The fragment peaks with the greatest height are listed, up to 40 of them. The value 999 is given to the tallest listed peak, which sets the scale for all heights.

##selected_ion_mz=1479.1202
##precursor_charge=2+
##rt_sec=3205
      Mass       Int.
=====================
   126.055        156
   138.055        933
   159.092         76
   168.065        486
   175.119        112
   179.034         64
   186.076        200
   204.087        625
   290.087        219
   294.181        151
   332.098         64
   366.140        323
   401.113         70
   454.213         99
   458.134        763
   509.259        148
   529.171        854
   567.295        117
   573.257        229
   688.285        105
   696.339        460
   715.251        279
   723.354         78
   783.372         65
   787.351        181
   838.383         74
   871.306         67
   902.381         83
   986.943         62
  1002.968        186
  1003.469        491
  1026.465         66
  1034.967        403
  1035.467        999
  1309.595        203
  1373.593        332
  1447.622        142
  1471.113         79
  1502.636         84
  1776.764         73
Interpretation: C(+57.02)EQ(-17.03)GAWSSPPVC(+57.02)LEPC(+57.02)TIDVDHM(+15.99)NR - 65%; else C(+57.02)EQ(-17.03)GAWSSPPVC(+57.02)LEPC(+57.02)TIDVDH(+15.99)MNR - 5%; else something unlisted - 30%
Localization is not certain.
Precursor neutral mass: 2956.226 Da
Annotated peaks (first sequence):
m/z 159.092: imm. W
m/z 175.119: y1
m/z 294.181: internal-PPV
m/z 401.113: b3
m/z 454.213: internal-PPVC(+57.02)
m/z 458.134: b4
m/z 509.259: y4-CH4SO
m/z 529.171: b5
m/z 567.295: internal-PPVC(+57.02)L
m/z 573.257: y4
m/z 688.285: y5
m/z 696.339: internal-PPVC(+57.02)LE
m/z 715.251: b6
m/z 723.354: y6-CH4SO
m/z 787.351: y6
m/z 838.383: y7-CH4SO
m/z 871.306: b8-H2O
m/z 902.381: y7
m/z 1002.968: y17-CH4SO++
m/z 1034.967: y17++
m/z 1309.595: y11-CH4SO
m/z 1373.593: y11
m/z 1502.636: y12

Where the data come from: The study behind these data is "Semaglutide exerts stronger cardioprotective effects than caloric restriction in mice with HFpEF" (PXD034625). Organism of origin: Mus musculus. Conditions of this sample: material: blood plasma. Protein cleavage by trypsin. The fragments were produced by HCD.